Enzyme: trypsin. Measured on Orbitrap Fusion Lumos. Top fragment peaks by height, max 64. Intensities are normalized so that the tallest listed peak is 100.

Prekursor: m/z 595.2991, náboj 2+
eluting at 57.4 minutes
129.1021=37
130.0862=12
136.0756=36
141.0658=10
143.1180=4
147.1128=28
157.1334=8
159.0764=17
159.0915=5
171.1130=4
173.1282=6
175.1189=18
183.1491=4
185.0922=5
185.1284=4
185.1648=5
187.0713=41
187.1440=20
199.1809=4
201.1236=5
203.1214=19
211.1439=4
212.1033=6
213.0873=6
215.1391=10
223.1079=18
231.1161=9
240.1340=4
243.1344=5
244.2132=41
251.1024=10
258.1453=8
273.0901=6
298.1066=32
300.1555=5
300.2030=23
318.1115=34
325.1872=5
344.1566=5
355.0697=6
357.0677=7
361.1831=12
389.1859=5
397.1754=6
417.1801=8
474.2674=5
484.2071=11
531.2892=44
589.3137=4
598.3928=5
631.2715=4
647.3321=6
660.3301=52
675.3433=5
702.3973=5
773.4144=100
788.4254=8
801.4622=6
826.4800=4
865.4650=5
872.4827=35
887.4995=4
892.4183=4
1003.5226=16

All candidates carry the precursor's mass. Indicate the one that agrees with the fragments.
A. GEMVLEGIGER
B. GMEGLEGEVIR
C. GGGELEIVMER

(A)
Matching the b and y ions to the spectrum gives 11 for A, 3 for B and 1 for C.

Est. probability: 0.99
Fragment assignments: y1+ (175.1189), y3+ (361.1831), y4+ (474.2674), y5+ (531.2892), y6+ (660.3301), y7+ (773.4144), y8+ (872.4827), y9+ (1003.5226), b2+ (187.0713), b3+ (318.1115), b4+ (417.1801), y3-NH3+ (344.1566), a2+ (159.0764), a4+ (389.1859), internal GI-CO (143.1180), internal GI (171.1130), internal MV-CO (203.1214), internal LE-CO (215.1391), internal MV (231.1161), internal LE (243.1344), internal LEG (300.1555)
Probably co-isolated: NPLYIVAM[+15.9949]PR/2 at m/z 595.32, with b2+ (212.1033), b3+ (325.1872), y5+ (589.3137), y6+ (702.3973), y7+ (865.4650)